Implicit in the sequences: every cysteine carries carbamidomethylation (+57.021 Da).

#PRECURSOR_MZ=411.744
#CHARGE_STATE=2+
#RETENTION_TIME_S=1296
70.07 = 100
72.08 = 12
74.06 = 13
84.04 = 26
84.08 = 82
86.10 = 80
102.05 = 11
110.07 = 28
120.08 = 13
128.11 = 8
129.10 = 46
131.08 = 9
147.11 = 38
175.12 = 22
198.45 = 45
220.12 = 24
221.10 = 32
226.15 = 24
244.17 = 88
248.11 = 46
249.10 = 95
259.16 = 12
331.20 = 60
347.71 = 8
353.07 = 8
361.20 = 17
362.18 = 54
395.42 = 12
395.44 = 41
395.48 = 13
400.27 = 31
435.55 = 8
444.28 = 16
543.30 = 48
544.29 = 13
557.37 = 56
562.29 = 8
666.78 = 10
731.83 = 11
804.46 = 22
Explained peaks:
70.07	P immonium
84.04	Q-NH3 immonium
84.08	K-NH3 immonium
86.10	L/I immonium
110.07	H immonium
129.10	y1-H2O
147.11	y1
226.15	y2-H2O
244.17	y2
248.11	b2-H2O
249.10	b2-NH3
331.20	y3
347.71	y6^2+
361.20	b3-H2O
362.18	b3-NH3
444.28	y4
557.37	y5
562.29	b5-NH3
Ranked matches:
1. QHILSPK (99%)
Theoretical neutral mass: 821.4759 Da
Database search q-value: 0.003
Precursor neutral mass: 821.473 Da
Order taken from the database: none

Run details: Sample source (organism): Schistosoma mansoni. The sample: material: esophageal fragment of adult worm; time: adult, 45 days after mouse infection. Peptides were generated by digestion with trypsin. Data acquired on Q Exactive HF.